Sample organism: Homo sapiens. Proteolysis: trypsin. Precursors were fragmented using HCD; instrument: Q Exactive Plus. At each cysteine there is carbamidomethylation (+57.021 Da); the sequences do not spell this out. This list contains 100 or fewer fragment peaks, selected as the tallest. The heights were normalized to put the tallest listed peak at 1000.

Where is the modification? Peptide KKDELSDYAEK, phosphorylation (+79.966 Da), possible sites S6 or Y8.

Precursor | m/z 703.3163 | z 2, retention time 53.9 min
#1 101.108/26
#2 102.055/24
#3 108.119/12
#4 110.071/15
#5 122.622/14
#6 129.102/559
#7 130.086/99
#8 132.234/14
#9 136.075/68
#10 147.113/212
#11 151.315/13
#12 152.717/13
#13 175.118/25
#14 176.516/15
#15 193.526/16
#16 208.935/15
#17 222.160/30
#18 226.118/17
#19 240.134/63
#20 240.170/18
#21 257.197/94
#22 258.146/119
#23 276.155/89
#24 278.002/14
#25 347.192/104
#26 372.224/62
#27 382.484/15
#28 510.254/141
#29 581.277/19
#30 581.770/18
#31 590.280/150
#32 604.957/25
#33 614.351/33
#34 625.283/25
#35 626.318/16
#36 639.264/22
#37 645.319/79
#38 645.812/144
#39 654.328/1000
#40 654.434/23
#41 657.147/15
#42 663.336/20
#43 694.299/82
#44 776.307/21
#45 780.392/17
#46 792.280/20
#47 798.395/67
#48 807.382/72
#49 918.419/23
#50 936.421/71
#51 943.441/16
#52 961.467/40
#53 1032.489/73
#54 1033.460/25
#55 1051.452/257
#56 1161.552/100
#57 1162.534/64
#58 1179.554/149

On the basis of y4 at 510.254 and y5 at 625.283, the site that fits is S6, not Y8. KKDELS[+79.9663]DYAEK, with S6 as the site.

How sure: secure, 99%
Annotated peaks:
ion	m/z
a1	101.108
immonium E	102.055
y1-H2O	129.102
y1-NH3	130.086
immonium Y	136.075
y1	147.113
b2-NH3	240.170
b2	257.197
y2-H2O	258.146
y2	276.155
y3	347.192
b3	372.224
y4	510.254
b10-H3PO4(2+)	581.277
y10-H3PO4(2+)	590.280
b5	614.351
y5	625.283
y10(2+)	639.264
p-H3PO4(2+)	654.328
y6	792.280
b7-H3PO4	798.395
y7-H3PO4	807.382
y8-H3PO4	936.421
b8-H3PO4	961.467
y9-H3PO4	1051.452
b10-H3PO4	1161.552
y10-H3PO4	1179.554